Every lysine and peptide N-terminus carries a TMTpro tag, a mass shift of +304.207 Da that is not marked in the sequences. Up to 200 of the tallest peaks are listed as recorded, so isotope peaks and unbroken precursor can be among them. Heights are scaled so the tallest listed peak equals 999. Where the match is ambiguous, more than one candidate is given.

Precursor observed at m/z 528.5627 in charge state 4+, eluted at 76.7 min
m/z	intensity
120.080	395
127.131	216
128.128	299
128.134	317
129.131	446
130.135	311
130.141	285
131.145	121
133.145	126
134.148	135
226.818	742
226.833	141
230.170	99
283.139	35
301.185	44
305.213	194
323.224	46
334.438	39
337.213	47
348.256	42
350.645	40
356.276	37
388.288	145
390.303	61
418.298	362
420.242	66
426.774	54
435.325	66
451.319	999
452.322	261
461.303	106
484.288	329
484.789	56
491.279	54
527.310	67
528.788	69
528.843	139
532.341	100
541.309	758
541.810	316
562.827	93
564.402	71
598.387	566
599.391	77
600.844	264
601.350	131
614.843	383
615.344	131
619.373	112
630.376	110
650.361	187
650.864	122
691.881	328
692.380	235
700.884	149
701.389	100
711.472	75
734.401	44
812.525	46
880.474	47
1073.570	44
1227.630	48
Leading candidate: DKDNFATLFK (99%)
Molecular formula: C79[13C]21H158N16[15N]6O26
Mass error: -1.3 ppm
Explained intensity: 70%
Bonds covered: 9 of 9
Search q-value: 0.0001
Protein match: EcxA zinc-binding domain-containing protein (Bd3137, Q6MIL8)
Position in protein: 1390-1399
Species: Bdellovibrio bacteriovorus
Observed mass: 2110.222 Da
Stretches of unproven order: none
Peak annotations:
120.080  Imm-F
127.131  reporter
128.128  reporter
128.134  reporter
129.131  reporter
130.135  reporter
130.141  reporter
131.145  reporter
133.145  reporter
134.148  reporter
305.213  whole tag
420.242  b1+
426.774  b2++
451.319  y1+
452.322  y1+ iso1
484.288  b3++
484.789  b3++ iso1
541.309  b4++
541.810  b4++ iso1
598.387  y2+
599.391  y2+ iso1
614.843  b5++
615.344  b5++ iso1
650.361  b6++
650.864  b6++ iso1
691.881  b7-H2O++
692.380  b7-H2O++ iso1
700.884  b7++
701.389  b7++ iso1
711.472  y3+
812.525  y4+

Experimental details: Organism: Bdellovibrio bacteriovorus HD100. Sample details: strain: HD100 and K-12 MG1655; material: cell pellet; genotype: wild type; medium: Ca/HEPES buffer. The protein sample was treated with trypsin for digestion. Acquisition instrument: Orbitrap Fusion Lumos.